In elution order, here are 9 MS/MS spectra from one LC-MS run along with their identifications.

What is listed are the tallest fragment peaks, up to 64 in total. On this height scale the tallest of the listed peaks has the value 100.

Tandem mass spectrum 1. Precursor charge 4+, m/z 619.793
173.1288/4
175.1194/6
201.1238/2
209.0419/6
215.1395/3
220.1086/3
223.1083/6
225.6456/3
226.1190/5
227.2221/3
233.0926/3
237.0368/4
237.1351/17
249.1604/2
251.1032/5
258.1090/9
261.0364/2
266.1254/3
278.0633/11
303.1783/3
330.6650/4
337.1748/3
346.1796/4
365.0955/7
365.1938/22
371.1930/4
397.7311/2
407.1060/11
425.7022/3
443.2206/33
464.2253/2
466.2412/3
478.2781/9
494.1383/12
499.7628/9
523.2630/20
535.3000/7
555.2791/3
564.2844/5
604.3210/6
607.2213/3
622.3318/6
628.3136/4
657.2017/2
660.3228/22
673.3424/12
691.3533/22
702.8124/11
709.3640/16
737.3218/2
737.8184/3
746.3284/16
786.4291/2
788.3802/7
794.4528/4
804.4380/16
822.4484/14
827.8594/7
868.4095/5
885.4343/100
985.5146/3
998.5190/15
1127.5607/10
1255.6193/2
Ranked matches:
  VHQIGSSLYSC[+45.9877]QELPQHGYQR: 90%
Taxon: Danio rerio; Measured neutral mass: 2475.143 Da
Interpreted peaks:
- y1, 175.1194
- y2, 303.1783
- y3, 466.2412
- y4, 523.2630
- y5, 660.3228
- y5++, 330.6650
- y6, 788.3802
- y7, 885.4343
- y7++, 443.2206
- y8, 998.5190
- y8++, 499.7628
- y9, 1127.5607
- y9++, 564.2844
- y10, 1255.6193
- y10++, 628.3136
- y11++, 702.8124
- y12++, 746.3284
- y13++, 827.8594
- b2, 237.1351
- b3, 365.1938
- b4, 478.2781
- b5, 535.3000
- b6, 622.3318
- b7, 709.3640
- b8, 822.4484
- b9, 985.5146
- y7-NH3, 868.4095
- y9-H2O++, 555.2791
- y12-H2O++, 737.3218
- y12-NH3++, 737.8184
- b6-H2O, 604.3210
- b7-H2O, 691.3533
- b7-H2O++, 346.1796
- b8-H2O, 804.4380
- a8, 794.4528
- internal-SL-CO, 173.1288
- internal-SL, 201.1238
- internal-SC[+45.9877]-CO, 209.0419
- internal-YS-CO, 223.1083
- internal-PQ, 226.1190
- internal-YS-H2O, 233.0926
- internal-SC[+45.9877], 237.0368
- internal-YS, 251.1032
- internal-QE, 258.1090
- internal-HQ, 266.1254
- internal-C[+45.9877]Q, 278.0633
- internal-SC[+45.9877]Q, 365.0955
- internal-QEL, 371.1930
- internal-C[+45.9877]QE, 407.1060
- internal-SC[+45.9877]QE, 494.1383

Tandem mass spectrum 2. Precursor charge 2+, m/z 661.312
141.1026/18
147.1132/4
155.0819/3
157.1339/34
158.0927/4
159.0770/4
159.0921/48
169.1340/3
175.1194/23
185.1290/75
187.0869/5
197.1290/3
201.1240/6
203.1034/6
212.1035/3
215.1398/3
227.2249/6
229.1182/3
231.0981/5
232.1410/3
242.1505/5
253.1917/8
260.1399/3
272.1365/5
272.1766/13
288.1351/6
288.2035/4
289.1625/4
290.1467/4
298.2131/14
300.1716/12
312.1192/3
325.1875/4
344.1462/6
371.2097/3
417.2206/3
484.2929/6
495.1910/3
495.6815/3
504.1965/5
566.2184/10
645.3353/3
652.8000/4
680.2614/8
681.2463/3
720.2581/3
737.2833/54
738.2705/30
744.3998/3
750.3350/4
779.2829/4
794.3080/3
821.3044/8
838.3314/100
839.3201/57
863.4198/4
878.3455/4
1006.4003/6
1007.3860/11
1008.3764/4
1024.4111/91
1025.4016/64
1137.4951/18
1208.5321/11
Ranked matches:
  IAIWTGNC[+45.9877]QNR: 90%
Taxon: Danio rerio; Measured neutral mass: 1320.609 Da
Interpreted peaks:
- y1, 175.1194
- y2, 289.1625
- y3, 417.2206
- y4, 566.2184
- y5, 680.2614
- y6, 737.2833
- y7, 838.3314
- y8, 1024.4111
- y9, 1137.4951
- y10, 1208.5321
- b2, 185.1290
- b3, 298.2131
- b4, 484.2929
- y1-NH3, 158.0927
- y2-NH3, 272.1365
- y6-NH3, 720.2581
- y7-NH3, 821.3044
- y8-H2O, 1006.4003
- y8-NH3, 1007.3860
- y8-NH3++, 504.1965
- a2, 157.1339
- precursor-NH3++, 652.8000
- internal-TG, 159.0770
- internal-WT-CO, 260.1399
- internal-IW-CO, 272.1766
- internal-WT, 288.1351
- internal-IW, 300.1716
- internal-AIW, 371.2097
- W immonium, 159.0921

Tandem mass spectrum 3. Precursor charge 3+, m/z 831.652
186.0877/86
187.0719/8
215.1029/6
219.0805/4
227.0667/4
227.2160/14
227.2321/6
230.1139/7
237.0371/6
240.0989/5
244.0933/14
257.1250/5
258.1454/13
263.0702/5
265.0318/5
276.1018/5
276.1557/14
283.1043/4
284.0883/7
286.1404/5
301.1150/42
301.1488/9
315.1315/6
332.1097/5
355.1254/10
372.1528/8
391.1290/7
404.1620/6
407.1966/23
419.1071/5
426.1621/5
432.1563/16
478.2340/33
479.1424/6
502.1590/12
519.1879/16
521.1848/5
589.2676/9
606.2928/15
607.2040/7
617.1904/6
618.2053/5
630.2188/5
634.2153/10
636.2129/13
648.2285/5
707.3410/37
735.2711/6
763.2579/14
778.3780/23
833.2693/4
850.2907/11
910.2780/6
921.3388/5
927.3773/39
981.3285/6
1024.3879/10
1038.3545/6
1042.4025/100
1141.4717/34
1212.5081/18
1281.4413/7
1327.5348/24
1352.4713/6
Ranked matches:
  NADMSEDM[+15.9949]QQDAVDC[+45.9877]ATQAMEK: 90%
Measured neutral mass: 2491.934 Da
Interpreted peaks:
- y2, 276.1557
- y3, 407.1966
- y4, 478.2340
- y5, 606.2928
- y6, 707.3410
- y7, 778.3780
- y8, 927.3773
- y9, 1042.4025
- y10, 1141.4717
- y11, 1212.5081
- y12, 1327.5348
- b2, 186.0877
- b3, 301.1150
- b4, 432.1563
- b5, 519.1879
- b6, 648.2285
- b7, 763.2579
- b9, 1038.3545
- b11, 1281.4413
- b12, 1352.4713
- y2-H2O, 258.1454
- y5-NH3, 589.2676
- y9-H2O, 1024.3879
- b3-H2O, 283.1043
- b3-NH3, 284.0883
- b5-NH3, 502.1590
- b6-H2O, 630.2188
- a4, 404.1620
- internal-AD, 187.0719
- internal-VD, 215.1029
- internal-MS, 219.0805
- internal-TQ, 230.1139
- internal-DC[+45.9877]-CO, 237.0371
- internal-QD, 244.0933
- internal-QQ, 257.1250
- internal-DM[+15.9949], 263.0702
- internal-DC[+45.9877], 265.0318
- internal-M[+15.9949]Q, 276.1018
- internal-DAV, 286.1404
- internal-ATQ, 301.1488
- internal-QDA, 315.1315
- internal-SED, 332.1097
- internal-QQD, 372.1528
- internal-DM[+15.9949]Q, 391.1290
- internal-SEDM[+15.9949], 479.1424

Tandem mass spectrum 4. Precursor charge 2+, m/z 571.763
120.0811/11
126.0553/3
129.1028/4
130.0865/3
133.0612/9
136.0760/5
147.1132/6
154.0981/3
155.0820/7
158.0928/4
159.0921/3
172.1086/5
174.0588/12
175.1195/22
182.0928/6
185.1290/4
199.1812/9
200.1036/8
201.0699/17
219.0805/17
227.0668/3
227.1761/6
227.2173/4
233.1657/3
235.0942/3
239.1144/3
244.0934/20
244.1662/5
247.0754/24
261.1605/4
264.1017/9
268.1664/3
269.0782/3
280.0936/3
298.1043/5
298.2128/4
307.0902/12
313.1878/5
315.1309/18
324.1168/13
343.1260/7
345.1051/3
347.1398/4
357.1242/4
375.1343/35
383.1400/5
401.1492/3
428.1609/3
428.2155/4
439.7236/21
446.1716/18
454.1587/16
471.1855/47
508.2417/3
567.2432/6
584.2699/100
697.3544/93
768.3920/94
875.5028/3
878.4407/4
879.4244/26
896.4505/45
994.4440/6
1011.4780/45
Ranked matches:
  MDQAIIFC[+45.9877]R: 90%
Taxon: Danio rerio; Measured neutral mass: 1141.511 Da
Interpreted peaks:
- y1, 175.1195
- y2, 324.1168
- y3, 471.1855
- y4, 584.2699
- y5, 697.3544
- y6, 768.3920
- y7, 896.4505
- y8, 1011.4780
- b2, 247.0754
- b3, 375.1343
- b4, 446.1716
- y1-NH3, 158.0928
- y2-NH3, 307.0902
- y3-NH3, 454.1587
- y4-NH3, 567.2432
- y7-NH3, 879.4244
- y8-NH3, 994.4440
- b3-H2O, 357.1242
- b4-H2O, 428.1609
- a2, 219.0805
- a3, 347.1398
- internal-QA-CO, 172.1086
- internal-AI, 185.1290
- internal-II-CO, 199.1812
- internal-QA, 200.1036
- internal-II, 227.1761
- internal-IF-CO, 233.1657
- internal-DQ, 244.0934
- internal-IF, 261.1605
- internal-AII, 298.2128
- internal-QAI, 313.1878
- internal-DQA, 315.1309
- internal-DQAI, 428.2155
- F immonium, 120.0811

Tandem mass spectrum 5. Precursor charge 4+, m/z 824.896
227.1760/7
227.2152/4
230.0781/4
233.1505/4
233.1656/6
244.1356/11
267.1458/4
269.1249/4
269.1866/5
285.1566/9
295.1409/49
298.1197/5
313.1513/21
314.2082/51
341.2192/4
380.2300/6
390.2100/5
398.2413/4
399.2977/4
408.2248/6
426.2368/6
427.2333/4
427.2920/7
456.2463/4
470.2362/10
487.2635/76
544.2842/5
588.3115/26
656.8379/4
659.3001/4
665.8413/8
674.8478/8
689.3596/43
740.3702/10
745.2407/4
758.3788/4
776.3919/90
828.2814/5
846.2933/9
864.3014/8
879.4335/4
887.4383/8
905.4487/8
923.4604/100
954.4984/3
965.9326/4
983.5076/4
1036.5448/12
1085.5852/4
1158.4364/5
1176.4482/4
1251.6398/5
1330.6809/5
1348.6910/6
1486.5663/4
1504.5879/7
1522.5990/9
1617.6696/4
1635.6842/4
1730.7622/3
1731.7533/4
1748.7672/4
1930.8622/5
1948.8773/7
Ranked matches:
  TVLINDSTQLPHDYC[+45.9877]TTPGGTLFSTTPGGTR: 90%
Taxon: Danio rerio; Measured neutral mass: 3295.555 Da
Interpreted peaks:
- y4, 390.2100
- y5, 487.2635
- y5++, 244.1356
- y6, 588.3115
- y7, 689.3596
- y8, 776.3919
- y9, 923.4604
- y10, 1036.5448
- y13, 1251.6398
- y14, 1348.6910
- y14++, 674.8478
- b3, 314.2082
- b4, 427.2920
- b10, 1085.5852
- b17, 1948.8773
- y5-NH3, 470.2362
- y8-H2O, 758.3788
- y9-H2O, 905.4487
- y14-H2O, 1330.6809
- y14-H2O++, 665.8413
- b9-H2O, 954.4984
- b17-H2O, 1930.8622
- b17-H2O++, 965.9326
- a4, 399.2977
- internal-LI, 227.1760
- internal-ND, 230.0781
- internal-TPGG, 313.1513
- internal-LIN, 341.2192
- internal-PGGTL, 426.2368
- internal-LIND, 456.2463

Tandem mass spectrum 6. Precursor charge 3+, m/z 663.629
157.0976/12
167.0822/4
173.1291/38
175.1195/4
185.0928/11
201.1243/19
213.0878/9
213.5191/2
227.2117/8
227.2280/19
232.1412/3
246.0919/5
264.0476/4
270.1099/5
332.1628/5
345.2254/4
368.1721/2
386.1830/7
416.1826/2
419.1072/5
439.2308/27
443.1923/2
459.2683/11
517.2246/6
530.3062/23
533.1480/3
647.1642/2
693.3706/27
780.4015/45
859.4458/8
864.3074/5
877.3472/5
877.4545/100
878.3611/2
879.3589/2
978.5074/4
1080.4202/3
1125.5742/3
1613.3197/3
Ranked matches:
  SLMNC[+45.9877]GPDFTPSYANLGR: 90%
Taxon: Danio rerio; Measured neutral mass: 1987.865 Da
Interpreted peaks:
- y1, 175.1195
- y2, 232.1412
- y3, 345.2254
- y4, 459.2683
- y5, 530.3062
- y6, 693.3706
- y7, 780.4015
- y8, 877.4545
- y8++, 439.2308
- y9, 978.5074
- y10, 1125.5742
- b2, 201.1243
- b3, 332.1628
- b8, 864.3074
- y8-H2O, 859.4458
- a2, 173.1291
- internal-PS-CO, 157.0976
- internal-PS-H2O, 167.0822
- internal-PS, 185.0928
- internal-PD, 213.0878
- internal-MN, 246.0919
- internal-NC[+45.9877], 264.0476
- internal-GPD, 270.1099
- internal-C[+45.9877]GPD, 419.1072

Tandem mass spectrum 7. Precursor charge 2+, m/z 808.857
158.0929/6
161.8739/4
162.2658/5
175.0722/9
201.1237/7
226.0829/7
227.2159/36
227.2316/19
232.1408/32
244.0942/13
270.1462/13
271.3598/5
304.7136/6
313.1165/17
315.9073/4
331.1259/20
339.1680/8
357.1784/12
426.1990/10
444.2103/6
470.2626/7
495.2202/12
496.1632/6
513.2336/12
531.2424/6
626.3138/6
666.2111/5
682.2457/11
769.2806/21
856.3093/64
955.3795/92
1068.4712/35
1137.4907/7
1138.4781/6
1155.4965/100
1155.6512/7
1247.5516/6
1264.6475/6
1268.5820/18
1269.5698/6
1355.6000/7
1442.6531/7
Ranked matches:
  SSSSLSIVSSWC[+45.9877]DGR: 90%
Measured neutral mass: 1615.699 Da
Interpreted peaks:
- y2, 232.1408
- y4, 496.1632
- y5, 682.2457
- y6, 769.2806
- y7, 856.3093
- y8, 955.3795
- y9, 1068.4712
- y10, 1155.4965
- y11, 1268.5820
- y12, 1355.6000
- y13, 1442.6531
- b2, 175.0722
- y1-NH3, 158.0929
- y10-H2O, 1137.4907
- y10-NH3, 1138.4781
- b3-H2O, 244.0942
- b4-H2O, 331.1259
- b5-H2O, 444.2103
- b6-H2O, 531.2424
- internal-SL, 201.1237

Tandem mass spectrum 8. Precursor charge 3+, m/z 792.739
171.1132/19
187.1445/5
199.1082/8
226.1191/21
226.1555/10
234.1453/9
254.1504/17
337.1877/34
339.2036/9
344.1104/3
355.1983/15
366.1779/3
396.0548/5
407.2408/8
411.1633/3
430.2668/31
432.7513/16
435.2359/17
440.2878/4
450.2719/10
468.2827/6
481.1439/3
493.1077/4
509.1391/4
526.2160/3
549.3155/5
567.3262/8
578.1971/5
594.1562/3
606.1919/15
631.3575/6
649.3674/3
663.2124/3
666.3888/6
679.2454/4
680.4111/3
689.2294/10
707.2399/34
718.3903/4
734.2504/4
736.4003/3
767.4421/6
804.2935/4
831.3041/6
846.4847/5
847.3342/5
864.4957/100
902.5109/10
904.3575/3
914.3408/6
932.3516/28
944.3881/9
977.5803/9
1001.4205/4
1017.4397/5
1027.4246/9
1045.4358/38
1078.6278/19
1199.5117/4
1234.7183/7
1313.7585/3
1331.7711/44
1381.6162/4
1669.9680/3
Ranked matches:
  TPPC[+45.9877]C[+45.9877]LPQIPGVTIPSLHPVSK: 90%
Taxon: Danio rerio; Measured neutral mass: 2375.195 Da
Interpreted peaks:
- y2, 234.1453
- y4, 430.2668
- y5, 567.3262
- y6, 680.4111
- y7, 767.4421
- y8, 864.4957
- y8++, 432.7513
- y9, 977.5803
- y10, 1078.6278
- y12, 1234.7183
- y13, 1331.7711
- y13++, 666.3888
- y16, 1669.9680
- b2, 199.1082
- b5, 594.1562
- b6, 707.2399
- b7, 804.2935
- b8, 932.3516
- b9, 1045.4358
- b11, 1199.5117
- y5-H2O, 549.3155
- y8-H2O, 846.4847
- y13-H2O, 1313.7585
- b6-H2O, 689.2294
- b8-H2O, 914.3408
- b9-H2O, 1027.4246
- b13-H2O, 1381.6162
- a2, 171.1132
- a6, 679.2454
- a8, 904.3575
- a9, 1017.4397
- internal-PQ, 226.1191
- internal-PGV, 254.1504
- internal-LPQ, 339.2036
- internal-PPC[+45.9877], 344.1104
- internal-PGVT, 355.1983
- internal-PC[+45.9877]C[+45.9877], 396.0548
- internal-PSLH, 435.2359
- internal-PGVTI, 468.2827
- internal-PPC[+45.9877]C[+45.9877], 493.1077
- internal-PC[+45.9877]C[+45.9877]L, 509.1391
- internal-PPC[+45.9877]C[+45.9877]L, 606.1919
- internal-PSLHPV, 631.3575
- internal-PC[+45.9877]C[+45.9877]LPQ, 734.2504

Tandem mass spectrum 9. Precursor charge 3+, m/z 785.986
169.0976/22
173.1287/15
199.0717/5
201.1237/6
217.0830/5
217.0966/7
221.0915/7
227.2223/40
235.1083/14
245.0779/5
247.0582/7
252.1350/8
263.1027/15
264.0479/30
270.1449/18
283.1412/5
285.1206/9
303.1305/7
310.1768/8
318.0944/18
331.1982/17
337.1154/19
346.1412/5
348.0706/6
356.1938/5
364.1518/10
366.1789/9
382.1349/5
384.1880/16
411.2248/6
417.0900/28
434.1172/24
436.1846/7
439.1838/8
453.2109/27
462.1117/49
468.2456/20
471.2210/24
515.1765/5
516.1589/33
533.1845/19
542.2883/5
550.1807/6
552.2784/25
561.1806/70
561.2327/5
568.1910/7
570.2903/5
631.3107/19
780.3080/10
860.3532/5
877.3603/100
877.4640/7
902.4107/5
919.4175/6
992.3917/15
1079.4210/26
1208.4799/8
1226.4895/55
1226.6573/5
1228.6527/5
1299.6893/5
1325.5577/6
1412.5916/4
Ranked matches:
  [-17.0265]-QSC[+45.9877]NVPATNSVFSDPC[+45.9877]YGTYK: 90%
Measured neutral mass: 2354.936 Da
Interpreted peaks:
- y2, 310.1768
- y3, 411.2248
- y4, 468.2456
- y5, 631.3107
- y6, 780.3080
- y7, 877.3603
- y7++, 439.1838
- y8, 992.3917
- y9, 1079.4210
- y10, 1226.4895
- y11, 1325.5577
- y12, 1412.5916
- b2, 199.0717
- b3, 348.0706
- b4, 462.1117
- b5, 561.1806
- y10-H2O, 1208.4799
- a4, 434.1172
- a5, 533.1845
- internal-PA, 169.0976
- internal-FS-H2O, 217.0966
- internal-YG, 221.0915
- internal-FS, 235.1083
- internal-PC[+45.9877], 247.0582
- internal-PAT-H2O, 252.1350
- internal-C[+45.9877]N, 264.0479
- internal-PAT, 270.1449
- internal-TNS-H2O, 285.1206
- internal-TNS, 303.1305
- internal-PATN, 384.1880
- internal-PATNS, 471.2210
- internal-PC[+45.9877]YGT, 568.1910
- internal-PATNSV, 570.2903

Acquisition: Sampled organism(s): Danio rerio. The proteins had been digested by trypsin. Dissociation method: HCD.